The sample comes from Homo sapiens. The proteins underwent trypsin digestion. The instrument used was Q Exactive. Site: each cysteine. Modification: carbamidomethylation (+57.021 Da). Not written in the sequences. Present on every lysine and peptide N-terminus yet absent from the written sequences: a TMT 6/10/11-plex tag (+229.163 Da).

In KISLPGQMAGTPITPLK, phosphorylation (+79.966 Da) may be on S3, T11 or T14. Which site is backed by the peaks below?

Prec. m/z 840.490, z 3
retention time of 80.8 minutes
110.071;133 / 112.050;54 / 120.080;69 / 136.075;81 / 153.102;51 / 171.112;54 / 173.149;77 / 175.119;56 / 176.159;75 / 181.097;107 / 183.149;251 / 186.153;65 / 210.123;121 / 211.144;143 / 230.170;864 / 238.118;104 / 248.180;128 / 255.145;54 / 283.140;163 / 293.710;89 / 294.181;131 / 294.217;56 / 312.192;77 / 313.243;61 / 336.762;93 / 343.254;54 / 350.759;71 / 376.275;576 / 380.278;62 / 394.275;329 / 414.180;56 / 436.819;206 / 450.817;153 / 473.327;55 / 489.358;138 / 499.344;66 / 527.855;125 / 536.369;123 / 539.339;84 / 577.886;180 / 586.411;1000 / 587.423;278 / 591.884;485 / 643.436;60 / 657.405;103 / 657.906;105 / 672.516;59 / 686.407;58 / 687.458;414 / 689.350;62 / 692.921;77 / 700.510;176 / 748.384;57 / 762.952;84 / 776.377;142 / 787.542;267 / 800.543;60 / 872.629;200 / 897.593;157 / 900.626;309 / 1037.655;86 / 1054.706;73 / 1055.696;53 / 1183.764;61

The modification is assigned to T11: KISLPGQMAGT[+79.9663]PITPLK. ion(s): y4 at 687.458, y5 at 800.543 and y6 at 897.593 | fits: T11 | does not fit: T14. T11, not S3, is consistent with b3(2+) at 394.275, b7(2+) at 591.884 and b4 at 900.626.

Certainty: 99%
Peak labels: int(LP-28) = 183.149, int(LP) = 211.144, cleaved tag = 230.170, int(PGQ) = 283.140, y3(2+) = 293.710, int(PIT-18) = 294.181, b1(2+) = 294.217, int(PIT) = 312.192, b2(2+) = 350.759, y1 = 376.275, b3(2+) = 394.275, int(PGQM) = 414.180, b4(2+) = 450.817, y2 = 489.358, b5(2+) = 499.344, b6(2+) = 527.855, y3 = 586.411, b1 = 587.423, b7(2+) = 591.884, b8(2+) = 657.405, b8(2+)+i = 657.906, a2 = 672.516, y4 = 687.458, b9(2+) = 692.921, b2 = 700.510, b11-98(2+) = 762.952, b3 = 787.542, y5 = 800.543, a4 = 872.629, y6 = 897.593, b4 = 900.626, y8-98 = 1037.655, b6 = 1054.706